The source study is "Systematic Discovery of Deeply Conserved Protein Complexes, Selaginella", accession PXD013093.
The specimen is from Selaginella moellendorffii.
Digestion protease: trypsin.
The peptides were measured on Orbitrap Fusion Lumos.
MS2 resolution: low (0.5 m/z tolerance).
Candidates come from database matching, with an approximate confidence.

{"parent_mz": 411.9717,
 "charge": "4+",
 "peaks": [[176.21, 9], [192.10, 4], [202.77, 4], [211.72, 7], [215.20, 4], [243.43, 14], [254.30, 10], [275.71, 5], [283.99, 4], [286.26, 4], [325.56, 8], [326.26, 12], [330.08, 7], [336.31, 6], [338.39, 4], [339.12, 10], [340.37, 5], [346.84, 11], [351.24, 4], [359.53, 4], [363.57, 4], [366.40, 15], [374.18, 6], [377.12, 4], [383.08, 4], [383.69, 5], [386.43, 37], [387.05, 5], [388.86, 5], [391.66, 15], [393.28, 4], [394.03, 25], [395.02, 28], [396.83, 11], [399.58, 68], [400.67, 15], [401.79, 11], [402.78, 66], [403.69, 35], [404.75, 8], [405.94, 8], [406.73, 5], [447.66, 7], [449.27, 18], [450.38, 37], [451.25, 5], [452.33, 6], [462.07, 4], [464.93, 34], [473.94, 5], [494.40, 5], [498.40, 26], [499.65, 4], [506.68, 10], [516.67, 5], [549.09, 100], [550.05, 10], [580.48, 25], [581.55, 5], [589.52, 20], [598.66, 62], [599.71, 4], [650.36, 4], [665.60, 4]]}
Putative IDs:
- RPPVVTVM[Oxidation]GHVDHGK (0.70)
- other (0.30)
Measured neutral mass: 1643.858 Da
Labelled peaks: y_10(2+) = 549.09, y_11(3+) = 399.58, y_11(2+) = 598.66, b_4 = 450.38, y_13(3+) = 464.93, y_9(2+) = 498.40, y_6(2+) = 346.84, b_2 = 254.30, b_3(2+) = 176.21, b_4 isotope = 451.25, b_6 = 650.36, b_3 = 351.24